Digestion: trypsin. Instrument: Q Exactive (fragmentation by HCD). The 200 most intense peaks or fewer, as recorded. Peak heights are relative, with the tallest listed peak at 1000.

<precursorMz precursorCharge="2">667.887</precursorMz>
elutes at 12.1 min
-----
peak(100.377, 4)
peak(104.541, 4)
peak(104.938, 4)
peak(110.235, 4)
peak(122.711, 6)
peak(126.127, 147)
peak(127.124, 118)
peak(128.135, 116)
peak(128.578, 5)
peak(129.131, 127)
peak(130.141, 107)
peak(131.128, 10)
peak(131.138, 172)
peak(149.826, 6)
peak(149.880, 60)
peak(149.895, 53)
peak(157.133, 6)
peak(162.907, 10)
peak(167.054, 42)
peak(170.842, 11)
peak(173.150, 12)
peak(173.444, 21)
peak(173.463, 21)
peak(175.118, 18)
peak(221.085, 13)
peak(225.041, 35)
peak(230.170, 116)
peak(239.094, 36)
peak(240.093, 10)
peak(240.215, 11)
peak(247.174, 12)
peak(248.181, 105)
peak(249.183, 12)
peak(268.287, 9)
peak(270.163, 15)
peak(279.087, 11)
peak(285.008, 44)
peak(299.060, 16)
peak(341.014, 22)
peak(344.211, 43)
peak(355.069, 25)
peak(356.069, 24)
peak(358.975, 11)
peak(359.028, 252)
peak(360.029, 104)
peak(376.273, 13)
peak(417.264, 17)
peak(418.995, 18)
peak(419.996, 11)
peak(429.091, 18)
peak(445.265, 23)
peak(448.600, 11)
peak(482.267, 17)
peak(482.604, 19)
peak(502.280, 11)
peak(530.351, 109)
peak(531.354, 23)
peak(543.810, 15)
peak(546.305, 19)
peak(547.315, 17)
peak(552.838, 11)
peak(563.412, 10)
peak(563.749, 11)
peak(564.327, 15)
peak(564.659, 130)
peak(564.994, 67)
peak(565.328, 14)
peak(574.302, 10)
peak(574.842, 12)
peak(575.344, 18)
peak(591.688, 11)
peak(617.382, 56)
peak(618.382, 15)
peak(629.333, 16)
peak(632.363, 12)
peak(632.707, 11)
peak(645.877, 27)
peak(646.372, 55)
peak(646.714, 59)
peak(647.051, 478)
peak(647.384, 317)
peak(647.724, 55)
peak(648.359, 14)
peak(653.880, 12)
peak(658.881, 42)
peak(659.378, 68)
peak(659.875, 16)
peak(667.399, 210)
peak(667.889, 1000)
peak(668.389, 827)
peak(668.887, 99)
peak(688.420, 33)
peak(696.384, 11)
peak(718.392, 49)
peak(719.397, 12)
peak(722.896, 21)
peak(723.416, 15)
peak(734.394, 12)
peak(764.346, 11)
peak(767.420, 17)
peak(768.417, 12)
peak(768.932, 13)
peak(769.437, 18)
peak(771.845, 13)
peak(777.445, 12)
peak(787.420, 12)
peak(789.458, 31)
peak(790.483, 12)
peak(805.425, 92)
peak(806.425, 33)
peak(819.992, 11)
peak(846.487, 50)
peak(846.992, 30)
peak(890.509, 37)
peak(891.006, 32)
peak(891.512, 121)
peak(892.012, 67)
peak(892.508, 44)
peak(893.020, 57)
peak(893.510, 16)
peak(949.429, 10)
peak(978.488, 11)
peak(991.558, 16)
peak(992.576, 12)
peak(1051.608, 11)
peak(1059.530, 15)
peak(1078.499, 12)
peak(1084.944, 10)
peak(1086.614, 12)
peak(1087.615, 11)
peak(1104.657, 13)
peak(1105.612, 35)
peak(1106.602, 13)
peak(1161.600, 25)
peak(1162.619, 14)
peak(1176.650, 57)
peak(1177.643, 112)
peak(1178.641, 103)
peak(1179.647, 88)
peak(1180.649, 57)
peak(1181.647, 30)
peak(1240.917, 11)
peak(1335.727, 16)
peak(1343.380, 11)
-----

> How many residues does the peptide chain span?
9 amino acid residues.

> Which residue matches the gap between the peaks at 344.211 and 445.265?
It works out to 101.054, which fits threonine (T) (residue mass 101.048).

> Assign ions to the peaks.
126.127 [reporter], 127.124 [reporter], 128.135 [reporter], 129.131 [reporter], 130.141 [reporter], 131.138 [reporter], 230.170 [tag ion], 344.211 [b_1], 376.273 [y_1], 417.264 [a_2], 445.265 [b_2], 530.351 [y_3], 531.354 [y_3 isotope], 546.305 [b_3], 617.382 [y_4], 618.382 [y_4 isotope], 629.333 [b_4-H2O], 658.881 [precursor-H2O++], 659.378 [precursor-NH3++], 659.875 [precursor-NH3++ isotope], 667.889 [precursor++], 668.389 [precursor++ isotope], 668.887 [precursor++ 2nd isotope], 688.420 [y_5], 718.392 [b_5], 719.397 [b_5 isotope], 787.420 [b_6-H2O], 789.458 [y_6], 805.425 [b_6], 806.425 [b_6 isotope], 890.509 [y_7], 991.558 [y_8]

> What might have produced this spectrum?
(+229.16)-NTTTASPGK(+229.16)
Confidence in the match: 0.99
Lower-ranked matches: none found